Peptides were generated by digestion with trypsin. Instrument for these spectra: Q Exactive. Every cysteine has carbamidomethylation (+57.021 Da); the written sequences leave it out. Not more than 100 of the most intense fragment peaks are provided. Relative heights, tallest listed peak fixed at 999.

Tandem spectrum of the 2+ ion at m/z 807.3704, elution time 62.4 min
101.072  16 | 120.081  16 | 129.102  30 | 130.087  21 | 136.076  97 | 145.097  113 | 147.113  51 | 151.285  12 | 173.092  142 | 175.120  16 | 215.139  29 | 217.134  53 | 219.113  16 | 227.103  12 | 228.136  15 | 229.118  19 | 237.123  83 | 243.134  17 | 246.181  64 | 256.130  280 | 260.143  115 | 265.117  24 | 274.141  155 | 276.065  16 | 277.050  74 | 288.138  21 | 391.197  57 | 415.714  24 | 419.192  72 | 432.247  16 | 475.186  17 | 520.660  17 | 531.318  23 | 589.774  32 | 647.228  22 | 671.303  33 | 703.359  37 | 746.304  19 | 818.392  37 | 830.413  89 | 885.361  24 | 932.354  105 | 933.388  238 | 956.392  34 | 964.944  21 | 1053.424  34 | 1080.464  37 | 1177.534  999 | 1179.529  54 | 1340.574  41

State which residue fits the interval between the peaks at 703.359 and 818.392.
Gap 115.033: aspartate (D), residue mass 115.027.

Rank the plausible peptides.
TATYPFDDGDVADVK
P(correct): 99%

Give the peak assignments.
120.081 imm. F
129.102 y1-H2O
130.087 y1-NH3
136.076 imm. Y
145.097 a2
147.113 y1
173.092 b2
237.123 int. TY-CO
246.181 y2
256.130 b3-H2O
265.117 int. TY
274.141 b3
419.192 b4-H2O
432.247 y4
475.186 int. PFDD
531.318 y5
647.228 int. PFDDGD
703.359 y7
818.392 y8
1080.464 y10
1177.534 y11
1340.574 y12

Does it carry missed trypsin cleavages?
It has none.

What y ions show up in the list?
y1, y2, y4, y5, y7, y8, y10, y11 and y12.

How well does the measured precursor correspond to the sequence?
Referenced to the computed m/z of 807.3701, the error is +0.3 ppm.